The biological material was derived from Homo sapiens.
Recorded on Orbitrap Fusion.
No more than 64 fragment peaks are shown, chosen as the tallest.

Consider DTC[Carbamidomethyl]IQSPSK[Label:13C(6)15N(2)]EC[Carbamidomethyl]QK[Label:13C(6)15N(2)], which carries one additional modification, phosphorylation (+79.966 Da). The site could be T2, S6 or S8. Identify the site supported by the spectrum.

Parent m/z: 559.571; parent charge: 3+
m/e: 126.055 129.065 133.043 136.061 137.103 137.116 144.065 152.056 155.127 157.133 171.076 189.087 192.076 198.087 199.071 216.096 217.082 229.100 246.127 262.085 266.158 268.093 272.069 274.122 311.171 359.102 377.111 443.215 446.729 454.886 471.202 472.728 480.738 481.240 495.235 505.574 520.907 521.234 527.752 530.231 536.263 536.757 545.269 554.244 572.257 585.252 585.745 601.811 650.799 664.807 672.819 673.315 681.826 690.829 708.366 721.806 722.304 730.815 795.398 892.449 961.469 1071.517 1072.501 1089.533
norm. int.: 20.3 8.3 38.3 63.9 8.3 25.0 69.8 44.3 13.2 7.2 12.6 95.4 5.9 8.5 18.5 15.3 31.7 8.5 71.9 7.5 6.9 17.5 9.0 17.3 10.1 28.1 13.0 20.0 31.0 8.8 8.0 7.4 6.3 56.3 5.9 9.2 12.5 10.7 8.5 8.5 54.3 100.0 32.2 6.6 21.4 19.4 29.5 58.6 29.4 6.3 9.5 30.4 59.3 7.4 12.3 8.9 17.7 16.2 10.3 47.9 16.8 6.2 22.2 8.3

The site of modification is S6; the peptide is DTC[Carbamidomethyl]IQS[Phospho]PSK[Label:13C(6)15N(2)]EC[Carbamidomethyl]QK[Label:13C(6)15N(2)]. Modification at S6 explains y7++ at 446.729, y6 at 795.398 and y7 at 892.449; modification at S8 does not. The fragment evidence, b2 at 217.082, y10++ at 650.799 and y11++ at 730.815, agrees with S6 but not with T2.

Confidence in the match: firm, 99%
Labelled peaks:
133.04  Imm-C(cam)
137.12  y1-H2O
155.13  y1
189.09  a2
199.07  b2-H2O
217.08  b2
246.13  internal C[Carbamidomethyl]I-CO
262.09  internal TC[Carbamidomethyl]
266.16  y2-NH3
274.12  internal C[Carbamidomethyl]I
359.10  b3-H2O
377.11  b3
443.22  y3
446.73  y7++
481.24  y8-H3PO4++
521.23  y12+++
530.23  y8++
545.27  y9-H3PO4++
554.24  y4-H2O
572.26  y4
585.25  y9-H2O++
585.75  y9-NH3++
601.81  y10-H3PO4++
650.80  y10++
681.83  y11-H3PO4++
708.37  y5
721.81  y11-H2O++
722.30  y11-NH3++
730.82  y11++
795.40  y6
892.45  y7
961.47  y8-H3PO4
1089.53  y9-H3PO4